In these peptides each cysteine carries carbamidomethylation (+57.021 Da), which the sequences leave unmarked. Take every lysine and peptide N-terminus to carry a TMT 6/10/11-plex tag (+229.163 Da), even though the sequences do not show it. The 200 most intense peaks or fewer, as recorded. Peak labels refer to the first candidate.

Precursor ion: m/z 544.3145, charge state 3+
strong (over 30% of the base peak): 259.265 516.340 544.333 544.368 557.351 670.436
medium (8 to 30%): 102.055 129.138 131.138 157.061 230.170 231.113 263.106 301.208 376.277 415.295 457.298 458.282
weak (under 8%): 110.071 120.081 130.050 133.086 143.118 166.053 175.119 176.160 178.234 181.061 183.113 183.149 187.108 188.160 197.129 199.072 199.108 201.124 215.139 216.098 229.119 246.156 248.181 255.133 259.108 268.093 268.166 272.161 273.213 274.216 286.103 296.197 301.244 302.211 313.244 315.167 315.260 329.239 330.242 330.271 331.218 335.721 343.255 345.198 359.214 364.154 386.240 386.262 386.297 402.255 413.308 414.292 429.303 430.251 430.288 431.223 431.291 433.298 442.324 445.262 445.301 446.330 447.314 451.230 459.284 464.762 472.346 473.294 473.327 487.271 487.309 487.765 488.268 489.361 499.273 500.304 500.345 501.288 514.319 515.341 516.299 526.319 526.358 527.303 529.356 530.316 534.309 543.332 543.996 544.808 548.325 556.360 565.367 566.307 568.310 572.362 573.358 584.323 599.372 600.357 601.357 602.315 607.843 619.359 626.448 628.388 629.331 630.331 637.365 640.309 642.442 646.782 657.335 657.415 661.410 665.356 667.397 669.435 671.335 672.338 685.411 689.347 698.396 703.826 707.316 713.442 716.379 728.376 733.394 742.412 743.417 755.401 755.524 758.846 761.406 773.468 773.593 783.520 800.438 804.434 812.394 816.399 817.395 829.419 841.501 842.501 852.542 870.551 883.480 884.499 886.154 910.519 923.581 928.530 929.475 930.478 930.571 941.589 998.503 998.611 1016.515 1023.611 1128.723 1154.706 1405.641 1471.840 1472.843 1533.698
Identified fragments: 102.055 y1-CH4SO, 129.138 reporter ion, 131.138 reporter ion, 166.053 y1, 199.108 y2-CH4SO, 216.098 int. SAG, 230.170 tag ion, 263.106 y2, 272.161 int. ISA, 315.167 int. SAGV, 345.198 b1, 364.154 y3, 430.288 a2, 431.291 a2 13C, 458.282 b2, 459.284 b2 13C, 529.356 a3, 557.351 b3, 642.442 a4, 670.436 b4, 755.524 a5, 783.520 b5, 852.542 b6-H2O, 870.551 b6, 923.581 b7-H2O, 941.589 b7, 998.611 b8, 1154.706 b10
Putative IDs:
- DLVLISAGVGITPM(ox): 99%
Calculated monoisotopic mass: 1629.9214 Da
Protein match: Flavohemoprotein (hmp, P49852)
Precursor neutral mass: 1629.922 Da
Specificity: one end was not made by the enzyme
Order not fixed by the main ion series: V9-G10

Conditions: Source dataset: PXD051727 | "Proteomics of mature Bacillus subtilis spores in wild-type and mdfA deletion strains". This sample is of Bacillus subtilis PY79 origin. Experimental condition: strain: PY79; material: mature spores; extract: high pH reversed-phase peptide fraction; fraction: 5. Digestion was done with trypsin. MS/MS acquired on Orbitrap Fusion.